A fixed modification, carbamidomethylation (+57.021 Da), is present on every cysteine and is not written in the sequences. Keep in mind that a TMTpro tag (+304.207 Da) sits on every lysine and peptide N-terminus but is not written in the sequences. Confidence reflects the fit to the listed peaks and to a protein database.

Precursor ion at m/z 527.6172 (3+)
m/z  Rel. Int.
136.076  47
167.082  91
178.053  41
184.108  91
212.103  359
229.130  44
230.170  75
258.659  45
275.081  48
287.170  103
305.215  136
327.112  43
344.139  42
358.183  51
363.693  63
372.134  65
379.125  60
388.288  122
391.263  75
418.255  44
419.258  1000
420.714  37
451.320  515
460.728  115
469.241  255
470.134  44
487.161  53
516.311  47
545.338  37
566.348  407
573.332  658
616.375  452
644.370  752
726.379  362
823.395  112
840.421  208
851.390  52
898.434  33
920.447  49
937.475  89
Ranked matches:
1. NPGAPNCDK (99%)
Modified residues: only the fixed ones; Formula: C54[13C]14H111N15[15N]4O21S; Calculated monoisotopic mass: 1579.8274 Da; Precursor mass error: +1.5 ppm; Matched intensity: 86%; Protein: Sarcalumenin (Srl, Q7TQ48); Protein positions: 450-458; Residues whose order the peaks leave open: none
Interpreted peaks: b_1 419.258; b_4 644.370; b_3 573.332; y_1 451.320; a_4 616.375; y_2 566.348; y_3 726.379; internal-PN 212.103; y_5(2+) 469.241; y_4 840.421; intact tag 305.215; y_5-NH3(2+) 460.728; y_4-NH3 823.395; internal-PN-CO 184.108; y_5 937.475; a_1 391.263; internal-PNC 372.134; y_3(2+) 363.693; internal-PNCD 487.161; y_5-NH3 920.447; internal-NC 275.081; b_2 516.311; y_4(2+) 420.714; a_3 545.338

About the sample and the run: Origin (species): Mus musculus. Sample details: material: heart. The peptides come from proteins digested with trypsin. The mass spectrometer used was Orbitrap Fusion Lumos, with HCD as the fragmentation method.